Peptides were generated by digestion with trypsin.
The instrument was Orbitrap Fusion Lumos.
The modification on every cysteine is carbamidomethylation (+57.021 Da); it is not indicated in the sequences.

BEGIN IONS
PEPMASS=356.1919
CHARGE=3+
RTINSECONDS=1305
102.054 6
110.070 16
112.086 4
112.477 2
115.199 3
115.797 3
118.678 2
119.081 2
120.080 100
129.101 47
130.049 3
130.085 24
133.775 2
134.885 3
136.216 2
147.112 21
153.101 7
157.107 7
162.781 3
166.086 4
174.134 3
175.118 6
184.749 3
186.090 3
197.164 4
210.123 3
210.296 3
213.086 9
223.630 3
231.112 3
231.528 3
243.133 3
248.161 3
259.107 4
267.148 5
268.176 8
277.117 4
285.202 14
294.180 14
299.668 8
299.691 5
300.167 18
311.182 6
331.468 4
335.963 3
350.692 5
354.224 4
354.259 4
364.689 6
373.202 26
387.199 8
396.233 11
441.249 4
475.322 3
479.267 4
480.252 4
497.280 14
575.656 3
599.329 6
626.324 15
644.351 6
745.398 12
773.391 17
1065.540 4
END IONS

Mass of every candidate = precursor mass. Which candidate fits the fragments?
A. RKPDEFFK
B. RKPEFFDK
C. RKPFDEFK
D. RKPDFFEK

Choice A, RKPDEFFK. b and y ions with a match: 8 for A, 2 for B, 6 for C and 4 for D.

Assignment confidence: 0.99
Peak assignments: 102.054 [E immonium] | 112.086 [R-NH3 immonium] | 120.080 [F immonium] | 129.101 [y1-H2O] | 130.085 [y1-NH3] | 147.112 [y1] | 213.086 [int PD] | 259.107 [int EF-H2O] | 268.176 [b2-NH3] | 277.117 [int EF] | 285.202 [b2] | 294.180 [y2] | 354.259 [a3] | 387.199 [b6²⁺] | 441.249 [y3] | 479.267 [b4-H2O] | 480.252 [b4-NH3] | 497.280 [b4] | 626.324 [b5] | 745.398 [a6] | 773.391 [b6]